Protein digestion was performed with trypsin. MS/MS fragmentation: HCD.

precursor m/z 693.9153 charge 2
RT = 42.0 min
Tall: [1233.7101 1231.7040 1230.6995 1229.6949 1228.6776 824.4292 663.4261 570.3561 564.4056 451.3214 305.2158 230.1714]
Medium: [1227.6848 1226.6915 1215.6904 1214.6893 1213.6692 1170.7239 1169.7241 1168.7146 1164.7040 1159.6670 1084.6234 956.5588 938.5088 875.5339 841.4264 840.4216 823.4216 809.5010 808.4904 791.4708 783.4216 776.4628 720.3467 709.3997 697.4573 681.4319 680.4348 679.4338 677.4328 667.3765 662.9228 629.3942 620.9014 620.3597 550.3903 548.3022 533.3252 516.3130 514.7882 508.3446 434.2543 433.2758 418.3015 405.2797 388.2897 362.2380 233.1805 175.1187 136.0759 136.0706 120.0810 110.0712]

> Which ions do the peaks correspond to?
451.32,y1
564.41,y2
679.43,y3
362.24,b1
433.28,b2
823.42,b5
405.28,a2
120.08,imm F
305.22,cleaved tag

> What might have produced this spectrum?
[+304.2071]-GAFQDLK[+304.2071], fairly confident

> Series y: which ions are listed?
y1, y2 and y3.

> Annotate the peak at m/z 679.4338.
The peak at m/z 679.4338 is assigned to y3, which represents the last 3 residues (DLK), charge 1+.